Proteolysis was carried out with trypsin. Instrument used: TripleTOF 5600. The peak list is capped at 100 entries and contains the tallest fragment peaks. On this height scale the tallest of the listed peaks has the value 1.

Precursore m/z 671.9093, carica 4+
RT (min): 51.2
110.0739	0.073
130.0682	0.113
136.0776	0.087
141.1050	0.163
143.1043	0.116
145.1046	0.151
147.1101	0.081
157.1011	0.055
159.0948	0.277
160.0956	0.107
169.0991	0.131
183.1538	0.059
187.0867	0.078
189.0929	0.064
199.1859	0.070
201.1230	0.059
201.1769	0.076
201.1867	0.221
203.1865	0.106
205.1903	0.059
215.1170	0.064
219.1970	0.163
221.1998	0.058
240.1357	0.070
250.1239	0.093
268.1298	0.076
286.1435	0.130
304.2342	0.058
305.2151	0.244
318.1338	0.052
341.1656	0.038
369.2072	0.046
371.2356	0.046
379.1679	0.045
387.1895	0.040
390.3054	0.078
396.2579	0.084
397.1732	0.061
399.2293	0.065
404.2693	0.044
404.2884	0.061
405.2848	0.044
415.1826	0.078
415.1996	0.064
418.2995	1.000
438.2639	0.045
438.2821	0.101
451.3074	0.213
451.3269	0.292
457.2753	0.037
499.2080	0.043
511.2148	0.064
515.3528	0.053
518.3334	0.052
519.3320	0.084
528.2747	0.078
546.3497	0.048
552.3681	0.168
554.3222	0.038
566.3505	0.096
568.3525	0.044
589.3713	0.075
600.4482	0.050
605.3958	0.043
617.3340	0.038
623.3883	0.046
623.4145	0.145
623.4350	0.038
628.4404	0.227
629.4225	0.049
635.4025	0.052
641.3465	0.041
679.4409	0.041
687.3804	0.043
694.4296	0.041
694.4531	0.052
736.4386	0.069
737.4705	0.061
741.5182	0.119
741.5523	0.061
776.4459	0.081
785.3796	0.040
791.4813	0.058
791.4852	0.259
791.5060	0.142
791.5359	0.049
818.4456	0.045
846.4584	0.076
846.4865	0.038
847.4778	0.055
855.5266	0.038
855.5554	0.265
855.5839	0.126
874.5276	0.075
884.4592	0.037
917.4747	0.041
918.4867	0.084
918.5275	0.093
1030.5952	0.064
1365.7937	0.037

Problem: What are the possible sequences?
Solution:
1. (+304.21)-IPIINPSTELIIGDIPAATK(+304.21) (99%)

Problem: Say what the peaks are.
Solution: int PAA = 240.1357, int PST-H2O = 268.1298, int PST = 286.1435, tag ion = 305.2151, int STE = 318.1338, a1 = 390.3054, y5²⁺ = 396.2579, int IIGD = 399.2293, int PSTE = 415.1826, b1 = 418.2995, y1 = 451.3269, b2 = 515.3528, y2 = 552.3681, a3 = 600.4482, y3-H2O = 605.3958, y3 = 623.4145, b3 = 628.4404, y4 = 694.4296, b4 = 741.5182, y5 = 791.4852, b5 = 855.5554, b10-NH3 = 1365.7937

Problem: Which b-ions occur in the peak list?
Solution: b1, b2, b3, b4 and b5.

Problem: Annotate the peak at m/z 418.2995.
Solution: The peak at m/z 418.2995 is b1: the first residue (I), charge 1+.